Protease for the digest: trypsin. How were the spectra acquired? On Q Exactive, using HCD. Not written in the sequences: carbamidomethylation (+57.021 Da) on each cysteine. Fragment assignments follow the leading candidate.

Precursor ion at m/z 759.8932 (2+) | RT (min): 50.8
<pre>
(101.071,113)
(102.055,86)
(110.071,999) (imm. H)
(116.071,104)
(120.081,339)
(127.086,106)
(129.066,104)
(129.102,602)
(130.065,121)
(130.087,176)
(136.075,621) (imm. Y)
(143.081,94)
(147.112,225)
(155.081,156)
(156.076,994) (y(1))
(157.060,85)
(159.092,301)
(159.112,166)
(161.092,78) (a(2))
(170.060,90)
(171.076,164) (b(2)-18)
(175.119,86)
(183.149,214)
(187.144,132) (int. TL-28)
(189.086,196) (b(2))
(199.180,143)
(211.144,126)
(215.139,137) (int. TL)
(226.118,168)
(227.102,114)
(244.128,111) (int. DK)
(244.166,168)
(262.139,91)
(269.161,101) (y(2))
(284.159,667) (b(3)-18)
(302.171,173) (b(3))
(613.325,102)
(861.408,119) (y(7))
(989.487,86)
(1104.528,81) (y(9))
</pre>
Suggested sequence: STLIDKYDLSNLH
Match confidence: secure
Monoisotopic mass: 1517.7726 Da
Precursor error: -0.5 ppm
Measured neutral mass: 1517.772 Da